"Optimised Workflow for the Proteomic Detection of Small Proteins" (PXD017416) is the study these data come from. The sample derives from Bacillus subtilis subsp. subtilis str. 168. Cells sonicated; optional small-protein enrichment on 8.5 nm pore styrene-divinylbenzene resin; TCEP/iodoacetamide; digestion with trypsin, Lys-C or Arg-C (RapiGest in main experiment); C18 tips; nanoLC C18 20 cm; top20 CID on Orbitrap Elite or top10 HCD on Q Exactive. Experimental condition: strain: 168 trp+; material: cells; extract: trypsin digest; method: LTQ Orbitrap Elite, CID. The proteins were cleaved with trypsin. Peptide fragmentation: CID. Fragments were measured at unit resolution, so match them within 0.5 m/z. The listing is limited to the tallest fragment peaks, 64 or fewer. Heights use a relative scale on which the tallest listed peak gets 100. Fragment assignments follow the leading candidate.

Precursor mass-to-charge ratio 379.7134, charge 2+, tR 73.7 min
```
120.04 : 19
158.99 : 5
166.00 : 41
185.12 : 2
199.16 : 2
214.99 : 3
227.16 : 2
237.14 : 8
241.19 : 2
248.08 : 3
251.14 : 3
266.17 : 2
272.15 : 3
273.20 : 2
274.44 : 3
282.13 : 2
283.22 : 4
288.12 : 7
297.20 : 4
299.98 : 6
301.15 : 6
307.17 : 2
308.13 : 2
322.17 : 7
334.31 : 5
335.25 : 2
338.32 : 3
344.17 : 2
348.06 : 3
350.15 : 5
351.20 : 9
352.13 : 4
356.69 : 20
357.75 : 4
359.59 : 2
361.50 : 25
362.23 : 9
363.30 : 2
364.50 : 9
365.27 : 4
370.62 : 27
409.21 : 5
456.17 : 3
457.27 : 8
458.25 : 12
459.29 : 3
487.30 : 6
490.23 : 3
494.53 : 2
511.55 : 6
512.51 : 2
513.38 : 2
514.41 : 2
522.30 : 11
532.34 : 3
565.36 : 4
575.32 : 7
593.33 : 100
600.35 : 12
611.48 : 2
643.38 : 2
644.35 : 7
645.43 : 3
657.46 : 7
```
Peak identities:
120.04 → imm. F
158.99 → b2
166.00 → y1
237.14 → y2
272.15 → b3
350.15 → y3
370.62 → parent-H2O^2
409.21 → b4
487.30 → y4
522.30 → b5
565.36 → a6
575.32 → b6-H2O
593.33 → b6
600.35 → y5
657.46 → y6
Leading candidate: TGIHLAF - near certain, 99%
PTMs: none
Elemental formula: C36H55N9O9
Calculated monoisotopic mass: 757.4123 Da
Mass error: -0.0 ppm
Matched intensity: 53%
Backbone bonds with an ion: 6 of 6
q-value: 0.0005
Protein: UPF0340 protein YwlG (ywlG, P39157)
Specificity: one end was not made by the enzyme